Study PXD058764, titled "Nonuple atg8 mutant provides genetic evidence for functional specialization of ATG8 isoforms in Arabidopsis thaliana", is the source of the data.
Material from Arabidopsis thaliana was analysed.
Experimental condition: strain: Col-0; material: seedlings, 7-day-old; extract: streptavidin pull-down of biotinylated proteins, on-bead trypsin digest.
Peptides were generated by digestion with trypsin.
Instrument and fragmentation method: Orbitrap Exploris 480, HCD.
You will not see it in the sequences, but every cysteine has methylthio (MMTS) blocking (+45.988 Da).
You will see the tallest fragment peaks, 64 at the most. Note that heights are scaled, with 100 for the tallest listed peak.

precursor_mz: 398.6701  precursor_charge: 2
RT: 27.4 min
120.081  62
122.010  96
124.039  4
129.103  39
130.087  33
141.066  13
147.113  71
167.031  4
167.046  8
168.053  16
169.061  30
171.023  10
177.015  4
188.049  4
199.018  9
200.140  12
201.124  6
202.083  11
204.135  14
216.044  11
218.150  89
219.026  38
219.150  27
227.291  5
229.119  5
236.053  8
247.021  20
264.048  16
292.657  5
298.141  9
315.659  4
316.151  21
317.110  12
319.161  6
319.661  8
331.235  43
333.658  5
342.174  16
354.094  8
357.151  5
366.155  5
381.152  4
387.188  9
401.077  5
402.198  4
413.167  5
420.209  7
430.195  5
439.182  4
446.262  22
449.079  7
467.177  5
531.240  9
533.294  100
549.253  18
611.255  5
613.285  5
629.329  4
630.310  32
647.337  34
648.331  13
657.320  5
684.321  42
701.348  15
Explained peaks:
- 147.113: y1 +K
- 218.150: y2 +A
- 331.235: y3 +I
- 446.262: y4 +D
- 533.294: y5 +S
- 647.337: y6 +N
- 264.048: b2 +CN
- 129.103: y1-H2O
- 130.087: y1-NH3
- 200.140: y2-H2O
- 201.124: y2-NH3
- 629.329: y6-H2O
- 630.310: y6-NH3
- 315.659: y6-NH3²⁺
- 247.021: b2-NH3
- 449.079: b4-NH3
- 122.010: a1
- 236.053: a2
- 202.083: int. NS
- 229.119: int. DI
- 298.141: int. SDI-H2O
- 316.151: int. SDI
- 317.110: int. NSD
- 387.188: int. SDIA
- 430.195: int. NSDI
Proposed sequence: CNSDIAK [99%]
Chemical formula: C30H53N9O12S2; Share of listed intensity explained: 60%; Neutral mass: 795.326 Da; Peptide ends: one end was not made by the enzyme